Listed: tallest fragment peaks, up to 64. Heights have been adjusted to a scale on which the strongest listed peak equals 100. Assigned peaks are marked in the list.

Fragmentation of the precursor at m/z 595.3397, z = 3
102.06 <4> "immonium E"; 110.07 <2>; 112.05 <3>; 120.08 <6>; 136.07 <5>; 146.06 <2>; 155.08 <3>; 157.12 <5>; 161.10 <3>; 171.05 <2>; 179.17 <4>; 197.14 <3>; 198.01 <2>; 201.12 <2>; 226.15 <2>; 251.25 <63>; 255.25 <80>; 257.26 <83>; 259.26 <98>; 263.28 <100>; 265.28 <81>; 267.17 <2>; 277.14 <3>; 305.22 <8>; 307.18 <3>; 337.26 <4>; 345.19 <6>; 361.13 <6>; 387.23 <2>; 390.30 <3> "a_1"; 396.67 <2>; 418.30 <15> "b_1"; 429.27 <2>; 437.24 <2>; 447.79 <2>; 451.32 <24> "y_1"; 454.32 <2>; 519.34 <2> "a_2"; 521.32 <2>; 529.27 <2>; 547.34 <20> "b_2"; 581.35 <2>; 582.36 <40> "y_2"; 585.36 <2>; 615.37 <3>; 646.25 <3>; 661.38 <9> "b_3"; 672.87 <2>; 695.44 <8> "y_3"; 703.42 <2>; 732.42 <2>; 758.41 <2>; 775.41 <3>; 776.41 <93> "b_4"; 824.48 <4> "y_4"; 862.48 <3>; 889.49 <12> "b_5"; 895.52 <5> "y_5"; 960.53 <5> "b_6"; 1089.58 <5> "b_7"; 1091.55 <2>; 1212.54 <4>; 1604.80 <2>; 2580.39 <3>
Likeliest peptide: [TMTpro]-LENDIAEIMK[TMTpro]
Conf.: 99%
Molecular formula: C66[13C]14H136N14[15N]4O24S; Theoretical neutral mass: 1783.0047 Da; Precursor mass error: -4.1 ppm; Intensity explained: 28%; Cleavages seen: 9 of 9; Precursor neutral mass: 1782.997 Da

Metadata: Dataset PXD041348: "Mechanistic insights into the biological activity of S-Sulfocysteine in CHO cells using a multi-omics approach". The sample analysed here came from Cricetulus griseus. Sample details: run type: fraction series; strain: CHO-K1 GS; material: cells; extract: tryptic peptides, high pH reversed-phase fraction; fraction: fraction 2. Peptides were produced with trypsin as the protease. Measurements were performed with timsTOF Pro as the instrument.